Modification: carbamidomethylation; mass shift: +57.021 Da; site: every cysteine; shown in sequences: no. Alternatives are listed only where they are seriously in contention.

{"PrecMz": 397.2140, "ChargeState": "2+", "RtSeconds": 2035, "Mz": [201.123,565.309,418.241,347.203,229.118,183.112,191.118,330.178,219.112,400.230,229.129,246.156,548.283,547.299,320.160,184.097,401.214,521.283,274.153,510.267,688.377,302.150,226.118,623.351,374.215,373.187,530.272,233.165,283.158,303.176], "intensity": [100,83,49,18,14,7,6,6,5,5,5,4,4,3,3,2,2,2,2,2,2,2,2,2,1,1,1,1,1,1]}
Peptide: DLFATAR
Est. probability: 0.99
Calculated monoisotopic mass: 792.4130 Da
Mass error: +0.6 ppm
Bonds covered: 4 of 6
Source protein: Mitochondrial respiratory chain complexes assembly protein rca1-like protein (CTHT_0029080, G0S820)
Taxon: Chaetomium thermophilum
Ions assigned: 191.118 [internal FA-CO]; 201.123 [a2]; 219.112 [internal FA]; 229.118 [b2]; 229.129 [y2-NH3]; 246.156 [y2]; 274.153 [y5-H2O^2+]; 283.158 [y5^2+]; 302.150 [internal FAT-H2O]; 320.160 [internal FAT]; 330.178 [y3-NH3]; 347.203 [y3]; 400.230 [y4-H2O]; 401.214 [y4-NH3]; 418.241 [y4]; 547.299 [y5-H2O]; 548.283 [y5-NH3]; 565.309 [y5]

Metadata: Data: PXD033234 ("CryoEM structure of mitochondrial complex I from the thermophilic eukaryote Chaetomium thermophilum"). The sample is from Thermochaetoides thermophila. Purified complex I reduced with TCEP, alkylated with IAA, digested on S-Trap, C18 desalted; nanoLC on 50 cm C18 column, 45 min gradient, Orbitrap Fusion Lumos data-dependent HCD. Recorded for this sample: material: purified mitochondrial complex I. Digestion: trypsin. The instrument was Orbitrap Fusion Lumos, and the fragmentation method was HCD.